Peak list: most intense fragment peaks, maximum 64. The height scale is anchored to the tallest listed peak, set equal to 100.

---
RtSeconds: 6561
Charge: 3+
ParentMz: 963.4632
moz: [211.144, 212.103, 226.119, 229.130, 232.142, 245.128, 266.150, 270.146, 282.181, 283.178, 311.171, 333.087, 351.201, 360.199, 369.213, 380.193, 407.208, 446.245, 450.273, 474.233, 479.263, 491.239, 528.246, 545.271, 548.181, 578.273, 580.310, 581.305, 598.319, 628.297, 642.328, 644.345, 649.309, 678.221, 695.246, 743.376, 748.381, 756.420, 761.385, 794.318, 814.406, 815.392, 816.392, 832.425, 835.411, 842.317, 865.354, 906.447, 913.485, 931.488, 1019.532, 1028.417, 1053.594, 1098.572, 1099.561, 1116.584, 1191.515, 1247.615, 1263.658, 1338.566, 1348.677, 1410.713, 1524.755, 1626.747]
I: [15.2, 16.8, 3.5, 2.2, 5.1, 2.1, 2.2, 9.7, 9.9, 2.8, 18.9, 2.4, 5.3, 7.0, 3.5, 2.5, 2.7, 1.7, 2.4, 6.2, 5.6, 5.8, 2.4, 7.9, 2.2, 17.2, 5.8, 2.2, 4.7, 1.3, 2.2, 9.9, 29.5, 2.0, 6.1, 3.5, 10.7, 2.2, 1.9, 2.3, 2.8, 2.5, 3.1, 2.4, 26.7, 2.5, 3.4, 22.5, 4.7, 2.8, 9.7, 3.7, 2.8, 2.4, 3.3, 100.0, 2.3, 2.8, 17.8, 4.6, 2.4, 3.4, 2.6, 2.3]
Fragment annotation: y2 +GR 232.14, y3 +Q 360.20, y4 +M 491.24, y5 +S 578.27, y6 +A 649.31, y7 +V 748.38, y8 +S 835.41, y9 +A 906.45, y10 +L 1019.53, y11 +P 1116.58, y12 +F 1263.66, y13 +F 1410.71, y14 +N 1524.76, b6 598.32, b7 +Y 761.39, b8 +A 832.43, b9 +V 931.49, y11-H2O 1098.57, y11-NH3 1099.56, b3-H2O 270.15, b6-H2O 580.31, b7-H2O 743.38, b8-H2O 814.41, b8-NH3 815.39, b9-H2O 913.49, internal PL 211.14, internal PN 212.10, internal FP 245.13, internal PLA 282.18, internal VPN 311.17, internal GDC(cam) 333.09, internal PLAS 369.21, internal PNVY 474.23, internal PNVYA 545.27, internal PNVYAV 644.35
Assignment: TSVPNVYAVGDC(cam)TNFFPLASVASMQGR
Confidence: confident, 99%
Matched intensity: 83%; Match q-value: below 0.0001; Order not shown by the fragments: T1-V6, G10-T13, G26-R27

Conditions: In terms of species, the sample is from Microbacterium sp. Conditions of this sample: strain: HG3. Cleaved with trypsin. Instrument of acquisition: Q Exactive HF.